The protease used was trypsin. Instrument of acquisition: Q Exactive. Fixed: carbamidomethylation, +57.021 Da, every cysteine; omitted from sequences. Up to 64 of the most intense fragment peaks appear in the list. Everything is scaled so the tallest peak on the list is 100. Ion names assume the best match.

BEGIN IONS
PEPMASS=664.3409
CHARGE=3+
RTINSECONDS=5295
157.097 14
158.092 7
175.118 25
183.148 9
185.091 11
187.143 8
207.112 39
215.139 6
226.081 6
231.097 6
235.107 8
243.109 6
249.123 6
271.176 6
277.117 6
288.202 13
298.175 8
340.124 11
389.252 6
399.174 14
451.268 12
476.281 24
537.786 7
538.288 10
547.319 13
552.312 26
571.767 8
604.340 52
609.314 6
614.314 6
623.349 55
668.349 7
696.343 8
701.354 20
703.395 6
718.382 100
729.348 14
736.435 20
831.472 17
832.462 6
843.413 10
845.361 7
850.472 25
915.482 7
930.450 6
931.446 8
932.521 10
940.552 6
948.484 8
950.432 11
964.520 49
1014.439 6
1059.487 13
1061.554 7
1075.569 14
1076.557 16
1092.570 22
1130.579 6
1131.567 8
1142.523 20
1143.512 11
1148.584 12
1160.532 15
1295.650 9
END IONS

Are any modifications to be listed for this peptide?
Modifications to report: none.

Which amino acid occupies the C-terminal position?
Arginine [R].

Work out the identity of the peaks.
mz,ion
175.118,y(1)
288.202,y(2)
389.252,y(3)
476.281,y(4)
547.319,y(5)
604.340,y(6)
718.382,y(7)
831.472,y(8)
932.521,y(9)
1061.554,y(10)
1148.584,y(11)
1295.650,y(12)
185.091,b(2)
298.175,b(3)
696.343,b(6)
843.413,b(7)
930.450,b(8)
1059.487,b(9)
1160.532,b(10)
158.092,y(1)-NH3
271.176,y(2)-NH3
701.354,y(7)-NH3
915.482,y(9)-NH3
1130.579,y(11)-H2O
1131.567,y(11)-NH3
1142.523,b(10)-H2O
1143.512,b(10)-NH3
571.767,b(10)-H2O++
157.097,a(2)
668.349,a(6)
187.143,internal-TI-CO
207.112,internal-FS-CO
215.139,internal-TI
231.097,internal-ET
235.107,internal-FS
243.109,internal-NGA
399.174,internal-FNH
609.314,internal-PIFNH

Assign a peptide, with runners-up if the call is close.
SPIFNHFSETINGASTLR, almost certain

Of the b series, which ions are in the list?
b2, b3, b6, b7, b8, b9 and b10.